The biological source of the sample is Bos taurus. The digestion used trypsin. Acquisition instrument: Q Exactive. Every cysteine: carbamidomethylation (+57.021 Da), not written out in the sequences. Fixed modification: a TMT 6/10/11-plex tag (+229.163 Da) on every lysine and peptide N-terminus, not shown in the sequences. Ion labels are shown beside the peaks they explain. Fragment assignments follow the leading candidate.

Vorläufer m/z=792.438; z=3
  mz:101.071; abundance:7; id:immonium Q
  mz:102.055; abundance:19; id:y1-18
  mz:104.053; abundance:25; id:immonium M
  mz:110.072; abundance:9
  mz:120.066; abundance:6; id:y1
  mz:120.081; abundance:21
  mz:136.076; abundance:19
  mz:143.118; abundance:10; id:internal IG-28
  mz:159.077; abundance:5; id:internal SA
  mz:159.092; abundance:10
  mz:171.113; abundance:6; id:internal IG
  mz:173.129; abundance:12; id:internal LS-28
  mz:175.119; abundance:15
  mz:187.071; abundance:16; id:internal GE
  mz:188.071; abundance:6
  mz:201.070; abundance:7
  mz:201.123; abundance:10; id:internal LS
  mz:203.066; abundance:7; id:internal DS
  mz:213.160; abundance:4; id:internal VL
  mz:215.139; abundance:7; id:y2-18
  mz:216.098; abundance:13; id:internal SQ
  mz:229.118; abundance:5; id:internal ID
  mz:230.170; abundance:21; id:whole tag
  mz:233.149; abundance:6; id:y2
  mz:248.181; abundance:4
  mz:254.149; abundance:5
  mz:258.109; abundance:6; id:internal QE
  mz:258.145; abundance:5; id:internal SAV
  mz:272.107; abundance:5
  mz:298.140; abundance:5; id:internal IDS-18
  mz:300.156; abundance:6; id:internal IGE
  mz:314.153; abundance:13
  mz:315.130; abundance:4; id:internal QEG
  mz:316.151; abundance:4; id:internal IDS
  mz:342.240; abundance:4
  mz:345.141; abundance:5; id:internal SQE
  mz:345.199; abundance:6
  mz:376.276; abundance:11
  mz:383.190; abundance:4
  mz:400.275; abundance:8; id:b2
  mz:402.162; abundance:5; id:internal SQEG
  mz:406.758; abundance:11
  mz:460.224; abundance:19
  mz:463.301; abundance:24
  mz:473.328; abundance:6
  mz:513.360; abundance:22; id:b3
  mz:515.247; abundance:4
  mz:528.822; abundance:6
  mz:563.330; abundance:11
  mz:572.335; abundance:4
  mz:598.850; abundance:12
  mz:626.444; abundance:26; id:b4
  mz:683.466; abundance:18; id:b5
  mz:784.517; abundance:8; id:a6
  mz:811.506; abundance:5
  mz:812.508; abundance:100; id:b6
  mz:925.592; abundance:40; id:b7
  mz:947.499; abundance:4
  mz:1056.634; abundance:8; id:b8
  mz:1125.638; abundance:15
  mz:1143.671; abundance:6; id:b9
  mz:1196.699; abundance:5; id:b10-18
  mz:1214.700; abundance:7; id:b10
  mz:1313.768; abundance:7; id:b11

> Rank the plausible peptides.
GLLIGEIMSAVLSQEGIDSLT
Probability: 99%
Alternatives: -

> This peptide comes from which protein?
Complement component 5 (C5, A0A0F6QMJ3), residues 981 to 1001.

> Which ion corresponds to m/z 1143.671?
The peak at m/z 1143.671 is the ion b9, which here means the first 9 residues (GLLIGEIMS), charge 1+.

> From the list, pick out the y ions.
y1 and y2.

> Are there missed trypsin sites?
Zero missed sites.